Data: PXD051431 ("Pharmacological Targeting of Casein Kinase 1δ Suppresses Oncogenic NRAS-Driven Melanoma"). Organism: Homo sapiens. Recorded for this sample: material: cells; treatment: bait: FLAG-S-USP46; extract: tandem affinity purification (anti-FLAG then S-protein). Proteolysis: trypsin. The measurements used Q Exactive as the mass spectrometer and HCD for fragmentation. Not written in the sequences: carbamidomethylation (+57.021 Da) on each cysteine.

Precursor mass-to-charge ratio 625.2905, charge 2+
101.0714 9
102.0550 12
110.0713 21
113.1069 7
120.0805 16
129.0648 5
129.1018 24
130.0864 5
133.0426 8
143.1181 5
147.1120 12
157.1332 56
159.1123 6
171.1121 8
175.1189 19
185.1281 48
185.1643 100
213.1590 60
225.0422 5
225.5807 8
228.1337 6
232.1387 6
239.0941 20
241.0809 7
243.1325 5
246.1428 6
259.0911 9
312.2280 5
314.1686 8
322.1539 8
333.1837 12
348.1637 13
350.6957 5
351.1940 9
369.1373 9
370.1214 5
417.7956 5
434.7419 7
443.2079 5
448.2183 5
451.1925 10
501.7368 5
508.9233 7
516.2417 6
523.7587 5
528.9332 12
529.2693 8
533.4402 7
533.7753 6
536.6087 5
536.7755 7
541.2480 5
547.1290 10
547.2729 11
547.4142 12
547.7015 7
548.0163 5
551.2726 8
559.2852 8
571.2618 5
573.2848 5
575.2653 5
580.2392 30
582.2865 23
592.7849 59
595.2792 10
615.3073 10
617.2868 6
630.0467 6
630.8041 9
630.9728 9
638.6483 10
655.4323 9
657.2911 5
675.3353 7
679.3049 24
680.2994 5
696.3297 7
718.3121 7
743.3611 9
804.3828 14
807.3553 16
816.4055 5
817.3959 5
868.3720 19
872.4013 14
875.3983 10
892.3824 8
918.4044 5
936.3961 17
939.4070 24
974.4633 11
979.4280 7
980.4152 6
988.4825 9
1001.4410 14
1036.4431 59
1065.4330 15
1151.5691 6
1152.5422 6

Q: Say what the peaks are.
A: imm(Q) (101.0714); imm(E) (102.0550); a2 (157.1332); y1 (175.1189); b2 (185.1281); b3 (314.1686); y2 (322.1539); b4 (443.2079); y3 (451.1925); b5 (571.2618); y4 (580.2392); y5-CH4SO (615.3073); y5 (679.3049); y6-CH4SO (743.3611); y6 (807.3553); y7-CH4SO (872.4013); y7-H2O (918.4044); y7 (936.3961); y8-CH4SO (1001.4410); y8 (1065.4330)

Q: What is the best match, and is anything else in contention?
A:
#1 ALEQ(deam)QVEEM(ox)R (confidence 99%)

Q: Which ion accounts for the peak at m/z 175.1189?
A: m/z 175.1189 = y1; the last residue (R), charge 1+.